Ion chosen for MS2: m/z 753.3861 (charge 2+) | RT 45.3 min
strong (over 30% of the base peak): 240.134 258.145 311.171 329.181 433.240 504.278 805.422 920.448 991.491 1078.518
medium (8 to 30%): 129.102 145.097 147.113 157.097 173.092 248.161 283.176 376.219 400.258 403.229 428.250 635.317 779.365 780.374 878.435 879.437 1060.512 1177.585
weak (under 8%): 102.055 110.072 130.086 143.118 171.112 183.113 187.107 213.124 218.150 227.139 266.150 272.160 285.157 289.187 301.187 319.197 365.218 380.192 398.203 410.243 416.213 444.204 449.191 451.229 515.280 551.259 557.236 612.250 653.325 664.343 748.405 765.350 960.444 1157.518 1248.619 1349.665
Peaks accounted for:
y_10	991.491
y_11 +S	1078.518
y_12 +V	1177.585
y_13 +A	1248.619
b_2 +KE	258.145
b_3 +A	329.181
b_4 +V	428.250
b_5 +S	515.280
y_11-H2O	1060.512
b_2-H2O	240.134
b_3-H2O	311.171
b_4-H2O	410.243
a_3	301.187
a_4	400.258
int(AV-CO)	143.118
int(AV)	171.112
int(VS)	187.107
imm. E	102.055
Hits:
1. KEAVSSGE[+57.0215]GGSVSVR, probability 0.35
Neutral mass: 1504.758 Da

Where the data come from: Organisms in this study: Mus musculus and Rattus norvegicus. Proteolytic enzyme: trypsin.